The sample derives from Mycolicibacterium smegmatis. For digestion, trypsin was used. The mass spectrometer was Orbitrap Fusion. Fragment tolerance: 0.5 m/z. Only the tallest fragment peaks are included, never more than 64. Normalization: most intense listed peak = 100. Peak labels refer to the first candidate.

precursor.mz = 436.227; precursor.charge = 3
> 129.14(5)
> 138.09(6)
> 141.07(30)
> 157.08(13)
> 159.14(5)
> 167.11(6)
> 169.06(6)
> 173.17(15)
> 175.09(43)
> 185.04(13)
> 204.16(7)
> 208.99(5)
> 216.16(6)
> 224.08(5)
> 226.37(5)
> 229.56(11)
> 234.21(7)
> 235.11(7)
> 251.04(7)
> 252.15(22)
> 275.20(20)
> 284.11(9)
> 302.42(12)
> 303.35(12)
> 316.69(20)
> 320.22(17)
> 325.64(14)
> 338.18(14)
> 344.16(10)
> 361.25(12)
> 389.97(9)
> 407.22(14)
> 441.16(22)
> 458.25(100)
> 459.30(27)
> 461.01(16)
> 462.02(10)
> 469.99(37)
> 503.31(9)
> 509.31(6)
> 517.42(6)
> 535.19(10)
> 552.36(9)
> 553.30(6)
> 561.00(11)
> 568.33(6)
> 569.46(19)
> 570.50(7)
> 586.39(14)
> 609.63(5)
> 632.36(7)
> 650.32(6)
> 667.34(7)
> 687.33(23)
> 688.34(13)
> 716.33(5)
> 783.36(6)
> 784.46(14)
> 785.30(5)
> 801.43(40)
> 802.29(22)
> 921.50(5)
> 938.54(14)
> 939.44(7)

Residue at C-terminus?
Arginine, R.

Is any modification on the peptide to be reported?
No, there is none to report.

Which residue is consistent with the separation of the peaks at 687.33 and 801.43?
The step is 114.10; asparagine (N) has residue mass 114.04 and matches it.

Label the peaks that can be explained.
175.09: y1+ +R, 361.25: y2+ +W, 458.25: y3+ +P, 586.39: y4+ +Q, 687.33: y5+ +T, 801.43: y6+ +N, 938.54: y7+ +H, 469.99: y7++, 169.06: b2+ +AP, 157.08: y1-H2O+, 568.33: y4-H2O+, 783.36: y6-H2O+, 517.42: y8-H2O++, 141.07: a2+, 344.16: y5++ or y2-NH3+, 159.14: imm W, 459.30: y3+ 13C, 688.34: y5+ 13C, 802.29: y6+ 13C, 939.44: y7+ 13C

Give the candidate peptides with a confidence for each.
APSLHNTQPWR - near certain, 99%

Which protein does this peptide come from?
NAD(P)H nitroreductase acg (MSMEI_5108, I7G751), residues 21 to 31.